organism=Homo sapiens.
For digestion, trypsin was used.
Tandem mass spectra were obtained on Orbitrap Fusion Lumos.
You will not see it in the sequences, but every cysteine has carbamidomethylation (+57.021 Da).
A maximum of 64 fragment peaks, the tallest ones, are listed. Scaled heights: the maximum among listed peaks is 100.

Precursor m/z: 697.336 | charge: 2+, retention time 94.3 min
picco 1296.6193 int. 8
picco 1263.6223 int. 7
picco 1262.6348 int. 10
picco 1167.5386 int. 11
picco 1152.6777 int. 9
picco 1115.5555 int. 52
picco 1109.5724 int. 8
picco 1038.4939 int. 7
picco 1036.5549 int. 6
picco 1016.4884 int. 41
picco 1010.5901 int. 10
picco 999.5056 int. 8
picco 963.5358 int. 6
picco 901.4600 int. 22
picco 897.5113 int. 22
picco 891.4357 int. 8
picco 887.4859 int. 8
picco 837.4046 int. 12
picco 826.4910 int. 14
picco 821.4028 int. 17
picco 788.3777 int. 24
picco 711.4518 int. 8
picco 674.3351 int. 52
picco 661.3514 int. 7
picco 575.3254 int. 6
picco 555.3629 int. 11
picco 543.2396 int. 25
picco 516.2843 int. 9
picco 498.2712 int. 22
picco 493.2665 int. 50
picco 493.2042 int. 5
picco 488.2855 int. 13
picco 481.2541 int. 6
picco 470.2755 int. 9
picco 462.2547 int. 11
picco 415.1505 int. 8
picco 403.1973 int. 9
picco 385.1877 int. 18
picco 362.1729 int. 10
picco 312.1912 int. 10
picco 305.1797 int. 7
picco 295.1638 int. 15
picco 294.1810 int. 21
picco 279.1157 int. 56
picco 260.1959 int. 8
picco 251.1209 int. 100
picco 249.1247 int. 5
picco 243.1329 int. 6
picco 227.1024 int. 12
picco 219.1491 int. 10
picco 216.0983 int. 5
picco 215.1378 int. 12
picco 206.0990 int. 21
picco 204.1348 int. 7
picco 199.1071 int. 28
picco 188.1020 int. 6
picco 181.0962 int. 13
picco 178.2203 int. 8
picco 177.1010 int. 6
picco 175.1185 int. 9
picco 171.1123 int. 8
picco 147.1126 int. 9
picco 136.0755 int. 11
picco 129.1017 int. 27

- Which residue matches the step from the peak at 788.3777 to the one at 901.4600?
  It works out to 113.0823, which fits leucine or isoleucine (L/I) (residue mass 113.0841).

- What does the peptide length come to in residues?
  A total of 12 residues.

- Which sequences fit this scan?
  MFVDLNPDSDKI (confidence 99%)

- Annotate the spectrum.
  y2+ +KI at 260.1959, y4+ +SD at 462.2547, y6+ +PD at 674.3351, y7+ +N at 788.3777, y8+ +L at 901.4600, y9+ +D at 1016.4884, y10+ +V at 1115.5555, y11+ +F at 1262.6348, b2+ +MF at 279.1157, a2+ at 251.1209, int FVD at 362.1729, int PDSDK at 543.2396